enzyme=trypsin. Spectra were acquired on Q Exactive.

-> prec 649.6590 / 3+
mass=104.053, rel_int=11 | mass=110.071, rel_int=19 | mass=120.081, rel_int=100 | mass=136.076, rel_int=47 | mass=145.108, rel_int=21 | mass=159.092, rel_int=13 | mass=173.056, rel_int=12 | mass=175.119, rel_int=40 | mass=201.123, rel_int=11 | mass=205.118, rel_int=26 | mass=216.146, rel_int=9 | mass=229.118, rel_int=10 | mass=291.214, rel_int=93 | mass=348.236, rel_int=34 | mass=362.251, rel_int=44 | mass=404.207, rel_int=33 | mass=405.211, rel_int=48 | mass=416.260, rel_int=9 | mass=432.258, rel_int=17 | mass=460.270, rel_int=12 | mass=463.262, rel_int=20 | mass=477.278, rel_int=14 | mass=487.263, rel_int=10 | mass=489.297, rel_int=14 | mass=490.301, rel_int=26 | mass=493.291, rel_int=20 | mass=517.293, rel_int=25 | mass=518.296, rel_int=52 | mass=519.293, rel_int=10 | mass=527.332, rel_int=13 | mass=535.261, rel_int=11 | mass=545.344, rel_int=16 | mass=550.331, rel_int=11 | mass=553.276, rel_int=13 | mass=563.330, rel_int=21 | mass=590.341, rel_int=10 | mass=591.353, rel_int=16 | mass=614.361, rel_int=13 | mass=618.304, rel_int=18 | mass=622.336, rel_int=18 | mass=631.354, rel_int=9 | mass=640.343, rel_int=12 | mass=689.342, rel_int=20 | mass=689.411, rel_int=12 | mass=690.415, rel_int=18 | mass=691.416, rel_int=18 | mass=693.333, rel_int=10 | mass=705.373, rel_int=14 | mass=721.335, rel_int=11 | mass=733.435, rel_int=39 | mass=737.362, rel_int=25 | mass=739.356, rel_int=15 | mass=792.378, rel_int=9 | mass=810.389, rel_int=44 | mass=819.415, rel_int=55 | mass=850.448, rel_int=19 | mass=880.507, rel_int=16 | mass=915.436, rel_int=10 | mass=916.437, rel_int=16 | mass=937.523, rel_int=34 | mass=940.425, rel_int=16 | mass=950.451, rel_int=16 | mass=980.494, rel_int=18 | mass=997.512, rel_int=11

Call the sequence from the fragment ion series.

Precursor m/z 649.6590, charge 3+, neutral mass 1945.955 Da.

From a start of water plus a proton (19.018), the y ions read from the C-terminal end:
y1 291.214: +272.196 = K(+144.10)
y2 362.251: +71.037 = A
y3 493.291: +131.040 = M
y4 622.336: +129.045 = E
y5 737.362: +115.026 = D
y6 850.448: +113.086 = L/I
y7 997.512: +147.064 = F
MH+ exceeds the last y ion by 949.45, corresponding to residues left unassigned

b series | from N-terminus | start H+ (1.007):
b? 432.258: +431.251 = a gap that could be M + R, after taking off the terminal +144.10
b? 545.344: +113.086 = L/I
b? 705.373: +160.029 = C(+57.02)
b? 819.415: +114.042 = N
b? 950.451: +131.036 = M

These steps get as far as <431.251>LC(cam)NMFLDEMAK(itraq4), leaving the gaps open. L = Leu or Ile.

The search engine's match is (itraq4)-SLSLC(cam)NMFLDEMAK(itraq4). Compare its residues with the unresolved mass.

(itraq4)-SLS weighs 431.250, for the gap of 431.251.
Peptide mass: 1945.956 Da (calculated).

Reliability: 99%
Fragment assignments: y_1 +K(itraq4) at 291.214; y_2 +A at 362.251; y_3 +M at 493.291; y_4 +E at 622.336; y_5 +D at 737.362; y_6 +L at 850.448; y_7 +F at 997.512; b_3 +(itraq4)-SLS at 432.258; b_4 +L at 545.344; b_5 +C(cam) at 705.373; b_6 +N at 819.415; b_7 +M at 950.451; y_7-NH3 at 980.494; b_4-H2O at 527.332; imm(M) at 104.053; imm(F) at 120.081; cleaved tag at 145.108